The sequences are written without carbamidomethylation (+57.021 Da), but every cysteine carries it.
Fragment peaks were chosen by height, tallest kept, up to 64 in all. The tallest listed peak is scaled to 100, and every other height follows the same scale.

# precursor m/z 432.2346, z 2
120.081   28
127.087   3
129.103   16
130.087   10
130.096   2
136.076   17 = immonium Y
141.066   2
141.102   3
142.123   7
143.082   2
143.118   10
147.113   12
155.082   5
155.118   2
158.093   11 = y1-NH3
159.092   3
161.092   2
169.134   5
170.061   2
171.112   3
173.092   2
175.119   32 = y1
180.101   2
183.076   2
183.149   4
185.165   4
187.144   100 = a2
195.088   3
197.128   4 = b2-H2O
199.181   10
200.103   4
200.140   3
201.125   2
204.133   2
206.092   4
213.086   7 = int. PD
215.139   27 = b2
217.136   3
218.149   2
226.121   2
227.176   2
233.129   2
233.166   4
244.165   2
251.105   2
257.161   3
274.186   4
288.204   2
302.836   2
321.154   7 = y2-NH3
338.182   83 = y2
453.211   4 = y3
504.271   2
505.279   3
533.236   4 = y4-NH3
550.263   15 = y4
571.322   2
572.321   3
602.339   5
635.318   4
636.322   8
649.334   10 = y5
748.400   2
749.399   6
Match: TIVPDYR
Estimated probability: 99%
Runners-up: n/a
Mods: none; Monoisotopic mass: 862.4549 Da; Precursor error: -0.3 ppm; Share of listed intensity explained: 58%; Bond coverage: 5 of 6; Protein match: Putative sulfur carrier protein YedF (PMI0042, B4F2X8); Measured neutral mass: 862.455 Da; Residues whose order the peaks leave open: T1-I2

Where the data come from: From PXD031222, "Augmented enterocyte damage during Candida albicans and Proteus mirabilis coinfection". The study covers Candida albicans and Proteus mirabilis HI4320. Conditions of this sample: strain: HI4320; medium: KBM cell culture medium; treatment: none (unconditioned medium); time: 5 h. The protein sample was treated with trypsin for digestion. MS/MS acquired on Q Exactive HF.